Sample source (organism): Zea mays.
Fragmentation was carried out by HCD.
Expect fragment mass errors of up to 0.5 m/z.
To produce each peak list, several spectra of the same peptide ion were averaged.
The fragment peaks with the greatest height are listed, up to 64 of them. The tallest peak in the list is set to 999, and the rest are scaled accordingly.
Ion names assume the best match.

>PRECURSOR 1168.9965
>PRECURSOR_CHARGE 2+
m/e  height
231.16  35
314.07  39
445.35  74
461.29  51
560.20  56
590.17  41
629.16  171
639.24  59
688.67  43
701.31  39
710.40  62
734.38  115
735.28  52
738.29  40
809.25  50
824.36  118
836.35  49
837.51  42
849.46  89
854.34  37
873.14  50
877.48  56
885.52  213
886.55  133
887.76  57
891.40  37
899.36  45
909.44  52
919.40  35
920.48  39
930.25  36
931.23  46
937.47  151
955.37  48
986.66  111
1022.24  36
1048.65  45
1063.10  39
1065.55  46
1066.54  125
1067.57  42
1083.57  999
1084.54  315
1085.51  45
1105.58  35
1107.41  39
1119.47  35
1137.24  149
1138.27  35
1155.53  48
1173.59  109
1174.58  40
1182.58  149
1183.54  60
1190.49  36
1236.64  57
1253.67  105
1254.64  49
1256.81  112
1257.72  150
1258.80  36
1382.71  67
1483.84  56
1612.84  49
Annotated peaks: 445.35 (y(4)), 734.38 (y(7)), 849.46 (y(8)), 1083.57 (y(10)), 1182.58 (y(11)), 1253.67 (y(12)), 1382.71 (y(13)), 1483.84 (y(14)), 1612.84 (y(15)), 854.34 (b(7)), 955.37 (b(8)), 1155.53 (b(10)), 1065.55 (y(10)-H2O), 560.20 (b(5)-H2O), 836.35 (b(7)-H2O), 937.47 (b(8)-H2O), 986.66 (y(9) or y(18)-H2O²⁺), 1066.54 (y(10)-NH3 or b(9)-H2O), 735.28 (y(7) isotope), 1183.54 (y(11) isotope)
Proposed sequence: MDTETM[+15.9949]ETEAVPHDSSDANIK (confidence 0.70); else M[+15.9949]DTETMETEAVPHDSSDANIK (confidence 0.30)
These differ only in where the modification sits.